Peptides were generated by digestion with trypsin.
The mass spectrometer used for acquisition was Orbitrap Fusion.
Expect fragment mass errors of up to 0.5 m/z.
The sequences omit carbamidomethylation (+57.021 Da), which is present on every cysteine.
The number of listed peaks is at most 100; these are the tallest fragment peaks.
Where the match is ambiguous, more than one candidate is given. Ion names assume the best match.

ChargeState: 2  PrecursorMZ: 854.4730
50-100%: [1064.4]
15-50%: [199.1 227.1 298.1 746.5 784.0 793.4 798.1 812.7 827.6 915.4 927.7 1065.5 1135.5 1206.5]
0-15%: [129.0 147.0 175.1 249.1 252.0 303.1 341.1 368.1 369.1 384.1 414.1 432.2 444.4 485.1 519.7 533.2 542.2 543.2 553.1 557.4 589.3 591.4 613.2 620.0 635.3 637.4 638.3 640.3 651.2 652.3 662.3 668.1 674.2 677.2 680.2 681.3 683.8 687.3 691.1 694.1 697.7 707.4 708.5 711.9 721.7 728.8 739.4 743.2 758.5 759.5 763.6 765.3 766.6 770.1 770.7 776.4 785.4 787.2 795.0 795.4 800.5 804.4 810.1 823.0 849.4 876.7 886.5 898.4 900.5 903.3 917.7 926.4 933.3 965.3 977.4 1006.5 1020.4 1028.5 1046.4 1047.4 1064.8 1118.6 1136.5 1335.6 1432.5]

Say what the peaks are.
147.0 y1 | 303.1 y3 | 432.2 y4 | 674.2 y6 | 915.4 y8 | 1028.5 y9 | 640.3 y11^2 | 543.2 b5 | 680.2 b6 | 793.4 b7 | 129.0 y1-H2O | 414.1 y4-H2O | 542.2 y5-H2O | 898.4 y8-NH3 | 298.1 b3-H2O | 662.3 b6-H2O | 776.4 b7-NH3 | 175.1 a2 | 652.3 a6 | 765.3 a7 | 1006.5 a9

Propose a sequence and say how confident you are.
{"TTLLNHILQNQEGVK": "99%"}

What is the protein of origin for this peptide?
Cobalamin synthesis protein, P47K (Tery_0441, Q119C4), residues 34 to 48.

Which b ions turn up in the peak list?
b5, b6 and b7.

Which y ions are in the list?
y1, y3, y4, y6, y8, y9 and y11.

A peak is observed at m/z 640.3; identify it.
At m/z 640.3: y11^2, corresponding to the last 11 residues (NHILQNQEGVK), charge 2+.